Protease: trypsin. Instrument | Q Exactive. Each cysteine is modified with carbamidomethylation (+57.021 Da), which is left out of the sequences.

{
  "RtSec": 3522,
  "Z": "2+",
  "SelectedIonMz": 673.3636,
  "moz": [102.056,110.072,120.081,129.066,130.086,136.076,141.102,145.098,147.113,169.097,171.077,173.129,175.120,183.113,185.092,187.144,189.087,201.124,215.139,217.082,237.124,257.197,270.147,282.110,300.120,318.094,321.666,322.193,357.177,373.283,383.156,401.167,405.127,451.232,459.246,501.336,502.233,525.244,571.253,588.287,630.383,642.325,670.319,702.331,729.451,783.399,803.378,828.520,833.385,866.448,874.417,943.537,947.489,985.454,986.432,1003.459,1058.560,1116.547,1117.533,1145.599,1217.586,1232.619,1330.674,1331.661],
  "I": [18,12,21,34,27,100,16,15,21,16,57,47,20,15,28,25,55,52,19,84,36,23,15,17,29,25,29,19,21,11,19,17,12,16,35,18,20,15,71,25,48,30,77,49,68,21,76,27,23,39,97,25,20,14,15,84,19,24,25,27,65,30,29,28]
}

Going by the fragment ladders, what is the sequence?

Precursor: m/z 673.3636; charge: 2+; neutral mass: 1344.713 Da.

y series (read from the C-terminus; start 19.018, water plus a proton):
y1 147.113: +128.095 = K
y3 373.283: +226.170 = maybe L/I + L/I
y4 501.336: +128.053 = Q
y5 630.383: +129.047 = E
y6 729.451: +99.068 = V
y7 828.520: +99.069 = V
y8 943.537: +115.017 = D
y9 1058.560: +115.023 = D
y10 1145.599: +87.039 = S
y11 1232.619: +87.020 = S
Last y ion to MH+: 113.10 = L/I

Result: LSSDDVVEQ[226.170]K, incomplete where a mass is shown. I and L are not distinguished.

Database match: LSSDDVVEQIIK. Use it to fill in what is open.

II weighs 226.168, for the gap of 226.170.
Whole peptide: calculated 1344.714 Da, measured 1344.713.

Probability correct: 99%
Matched peaks:
147.113	y1 +K
373.283	y3 +II
501.336	y4 +Q
630.383	y5 +E
729.451	y6 +V
828.520	y7 +V
943.537	y8 +D
1058.560	y9 +D
1145.599	y10 +S
1232.619	y11 +S
201.124	b2 +LS
130.086	y1-17
183.113	b2-18
270.147	b3-18
173.129	a2
318.094	internal-SDD
357.177	internal-VEQ
405.127	internal-SSDD
102.056	imm. E